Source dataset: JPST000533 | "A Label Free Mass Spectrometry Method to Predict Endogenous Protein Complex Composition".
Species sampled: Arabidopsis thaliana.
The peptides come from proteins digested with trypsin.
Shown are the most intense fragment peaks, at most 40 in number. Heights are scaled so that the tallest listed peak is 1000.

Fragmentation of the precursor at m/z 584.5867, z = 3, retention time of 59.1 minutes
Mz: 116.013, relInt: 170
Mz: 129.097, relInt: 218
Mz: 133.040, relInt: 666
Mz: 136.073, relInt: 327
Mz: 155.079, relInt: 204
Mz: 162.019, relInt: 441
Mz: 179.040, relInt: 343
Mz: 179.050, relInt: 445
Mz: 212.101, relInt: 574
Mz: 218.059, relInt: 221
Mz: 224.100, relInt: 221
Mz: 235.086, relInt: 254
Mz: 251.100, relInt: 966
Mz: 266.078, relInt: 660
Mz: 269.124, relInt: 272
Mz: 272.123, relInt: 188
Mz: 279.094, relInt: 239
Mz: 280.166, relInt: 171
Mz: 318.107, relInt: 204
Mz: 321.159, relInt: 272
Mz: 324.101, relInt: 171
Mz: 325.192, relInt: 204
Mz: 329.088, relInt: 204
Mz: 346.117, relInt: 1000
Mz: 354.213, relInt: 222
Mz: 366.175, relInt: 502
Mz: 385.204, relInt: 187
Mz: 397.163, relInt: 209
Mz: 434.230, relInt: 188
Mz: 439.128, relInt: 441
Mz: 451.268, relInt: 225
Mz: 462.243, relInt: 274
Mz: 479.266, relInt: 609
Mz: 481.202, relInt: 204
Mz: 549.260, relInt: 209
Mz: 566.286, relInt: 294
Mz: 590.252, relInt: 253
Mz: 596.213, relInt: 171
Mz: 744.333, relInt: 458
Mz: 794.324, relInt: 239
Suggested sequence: DYC(cam)GQLGVDPGPNLSC(cam) (confidence 0.90)
PTMs: carbamidomethylation on C3 and carbamidomethylation on C16; Elemental formula: C72H110N20O27S2; Precursor error: +5.2 ppm; Explained intensity: 44%; Backbone bonds with an ion: 7 of 15; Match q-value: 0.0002
Explained peaks: int(C(cam)GQ) at 346.12, a2 at 251.10, y2 at 266.08, int(PGPN) at 366.18, y7 at 744.33, y1 at 179.05, b3 at 439.13, int(GPN) at 269.12, y5 at 590.25, b2 at 279.09, b7 at 794.32, int(GVD) at 272.12, int(LGVD) at 385.20